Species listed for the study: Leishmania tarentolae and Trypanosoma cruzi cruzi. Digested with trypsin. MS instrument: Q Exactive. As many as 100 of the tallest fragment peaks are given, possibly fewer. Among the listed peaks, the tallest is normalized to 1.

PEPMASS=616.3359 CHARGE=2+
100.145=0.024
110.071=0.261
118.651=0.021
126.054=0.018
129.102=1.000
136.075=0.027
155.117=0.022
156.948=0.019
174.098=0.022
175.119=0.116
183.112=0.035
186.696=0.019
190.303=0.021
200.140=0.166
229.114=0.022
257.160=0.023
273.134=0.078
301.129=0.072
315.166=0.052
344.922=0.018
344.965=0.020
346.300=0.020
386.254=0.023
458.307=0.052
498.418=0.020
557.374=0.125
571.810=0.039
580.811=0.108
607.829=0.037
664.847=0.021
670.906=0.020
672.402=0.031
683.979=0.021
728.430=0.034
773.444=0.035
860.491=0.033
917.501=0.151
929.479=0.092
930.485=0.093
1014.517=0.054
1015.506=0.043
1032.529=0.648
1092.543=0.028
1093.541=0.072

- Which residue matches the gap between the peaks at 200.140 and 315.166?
  The spacing comes out at 115.026. That corresponds to asparagine (N) with deamidation, residue mass 115.027.

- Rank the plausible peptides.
  AKN[+0.9840]GSTDVALVR [very high, 99%]

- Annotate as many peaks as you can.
  175.119 y1 +R; 458.307 y4 +ALV; 557.374 y5 +V; 672.402 y6 +D; 773.444 y7 +T; 917.501 y9 +GS; 1032.529 y10 +N[+0.9840]; 580.811 y11^2 +K; 200.140 b2 +AK; 315.166 b3 +N[+0.9840]; 257.160 y2-NH3; 1014.517 y10-H2O; 1015.506 y10-NH3; 571.810 y11-H2O^2; 183.112 b2-NH3

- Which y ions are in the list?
  y1, y4, y5, y6, y7, y9, y10 and y11.

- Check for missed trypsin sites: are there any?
  1, after K2.

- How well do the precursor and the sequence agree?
  Calculated m/z 616.3357 implies an error of +0.4 ppm.

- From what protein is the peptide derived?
  oxoglutarate dehydrogenase (succinyl-transferring) (C3747_85g203, A0A2V2WJP5, Trypanosoma cruzi), residues 909 to 920; the same sequence is also encoded elsewhere (other genes: 1).